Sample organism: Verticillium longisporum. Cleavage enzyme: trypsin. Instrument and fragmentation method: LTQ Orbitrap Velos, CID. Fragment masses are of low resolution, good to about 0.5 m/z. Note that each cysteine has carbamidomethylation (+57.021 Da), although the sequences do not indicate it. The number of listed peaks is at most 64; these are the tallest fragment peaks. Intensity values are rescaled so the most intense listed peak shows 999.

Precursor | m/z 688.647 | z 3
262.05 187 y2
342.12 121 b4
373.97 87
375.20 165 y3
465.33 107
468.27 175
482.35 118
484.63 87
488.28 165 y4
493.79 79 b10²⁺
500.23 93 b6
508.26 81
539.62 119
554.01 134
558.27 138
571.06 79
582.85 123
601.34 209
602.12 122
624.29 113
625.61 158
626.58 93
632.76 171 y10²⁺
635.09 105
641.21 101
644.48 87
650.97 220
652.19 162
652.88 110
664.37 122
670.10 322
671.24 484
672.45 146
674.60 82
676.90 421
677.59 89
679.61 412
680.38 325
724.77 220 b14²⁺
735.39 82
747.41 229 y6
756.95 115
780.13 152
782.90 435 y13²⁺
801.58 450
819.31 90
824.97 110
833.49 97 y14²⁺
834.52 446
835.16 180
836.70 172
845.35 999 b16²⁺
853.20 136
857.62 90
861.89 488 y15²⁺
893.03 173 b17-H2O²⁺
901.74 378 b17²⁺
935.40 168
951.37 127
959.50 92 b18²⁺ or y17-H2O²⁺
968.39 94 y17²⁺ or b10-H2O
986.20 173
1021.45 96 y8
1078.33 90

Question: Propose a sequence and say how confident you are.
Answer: AGNVGTADNWGCNMQIIDK [99%]

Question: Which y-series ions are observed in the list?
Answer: y2, y3, y4, y6, y8, y10, y13, y14 and y15.

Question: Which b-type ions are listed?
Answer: b4, b6, b10, b14, b16 and b17.

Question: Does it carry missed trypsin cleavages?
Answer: Count: 0.